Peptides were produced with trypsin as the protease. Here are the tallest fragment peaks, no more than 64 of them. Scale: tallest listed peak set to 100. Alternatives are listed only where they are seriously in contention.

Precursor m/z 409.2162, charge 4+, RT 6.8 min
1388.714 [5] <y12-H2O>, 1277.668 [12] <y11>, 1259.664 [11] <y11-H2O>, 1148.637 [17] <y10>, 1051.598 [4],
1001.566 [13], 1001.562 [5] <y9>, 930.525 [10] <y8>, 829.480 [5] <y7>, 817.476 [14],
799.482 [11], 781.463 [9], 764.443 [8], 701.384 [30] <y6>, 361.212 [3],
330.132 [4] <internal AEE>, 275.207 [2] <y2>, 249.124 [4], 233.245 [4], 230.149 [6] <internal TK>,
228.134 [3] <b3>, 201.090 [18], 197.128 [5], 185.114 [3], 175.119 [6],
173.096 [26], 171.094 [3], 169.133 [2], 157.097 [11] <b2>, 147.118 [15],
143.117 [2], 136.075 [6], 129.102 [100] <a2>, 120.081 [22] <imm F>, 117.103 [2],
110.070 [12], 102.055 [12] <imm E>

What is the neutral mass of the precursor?
Take the m/z, subtract 1.00728, multiply what remains by 4, and you get 1632.836 Da.

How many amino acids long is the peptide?
Peptide length = 15 residues.

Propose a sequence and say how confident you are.
GVAEEFATKPEEAKK, 0.99

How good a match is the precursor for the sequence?
The error is -0.1 ppm relative to the theoretical m/z of 409.2163.

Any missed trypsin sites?
The enzyme failed to cut after K14, giving a count of 1.